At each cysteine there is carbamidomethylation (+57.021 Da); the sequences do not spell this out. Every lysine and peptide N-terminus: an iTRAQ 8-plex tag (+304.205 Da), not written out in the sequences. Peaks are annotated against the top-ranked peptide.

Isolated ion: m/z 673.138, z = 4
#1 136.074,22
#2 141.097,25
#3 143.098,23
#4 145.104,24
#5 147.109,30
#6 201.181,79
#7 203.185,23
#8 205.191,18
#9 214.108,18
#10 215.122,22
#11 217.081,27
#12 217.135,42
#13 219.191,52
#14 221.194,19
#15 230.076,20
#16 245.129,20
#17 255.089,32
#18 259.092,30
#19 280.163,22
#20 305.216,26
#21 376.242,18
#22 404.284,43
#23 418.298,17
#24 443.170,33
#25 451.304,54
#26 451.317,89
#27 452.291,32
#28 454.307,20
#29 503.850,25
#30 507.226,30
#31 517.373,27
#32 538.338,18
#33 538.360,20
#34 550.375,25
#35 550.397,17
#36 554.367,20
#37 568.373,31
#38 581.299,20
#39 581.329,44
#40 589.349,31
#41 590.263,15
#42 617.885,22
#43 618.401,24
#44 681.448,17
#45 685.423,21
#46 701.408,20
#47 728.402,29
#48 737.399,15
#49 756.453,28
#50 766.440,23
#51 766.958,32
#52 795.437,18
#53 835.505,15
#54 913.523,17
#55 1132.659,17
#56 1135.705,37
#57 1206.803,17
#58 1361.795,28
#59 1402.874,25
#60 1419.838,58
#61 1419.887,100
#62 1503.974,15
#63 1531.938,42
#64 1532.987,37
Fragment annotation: 451.317 = y1, 550.397 = y2, 766.440 = y4, 913.523 = y5, 728.402 = y10^2, 454.307 = b3^2, 503.850 = b4^2, 1135.705 = b5, 568.373 = b5^2, 617.885 = b6^2, 1419.887 = b8, 1532.987 = b9, 766.958 = b9^2, 1402.874 = b8-NH3, 701.408 = b8-H2O^2, 507.226 = internal PFFD
Potential peptides:
  KLGVEVQGLPFFDTVK [confident]
Modifications: only the fixed ones; Calculated mass: 2688.5983 Da; Matched intensity: 30%; Bond coverage: 10 of 15; Protein match: Glycine cleavage system P protein (Ahy_A06g030702, A0A445CXA1); Position in protein: 199-214; Order taken from the database: K1-G3, Q7-G8, P10-F11, D13-T14

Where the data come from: Sample organism: Arachis hypogaea. Experimental condition: run type: fraction series; material: shell; extract: high-pH reversed-phase peptide fraction; itraq channels: mixed treatment conditions. Cleaved with trypsin. Mass spectrometer: TripleTOF 5600.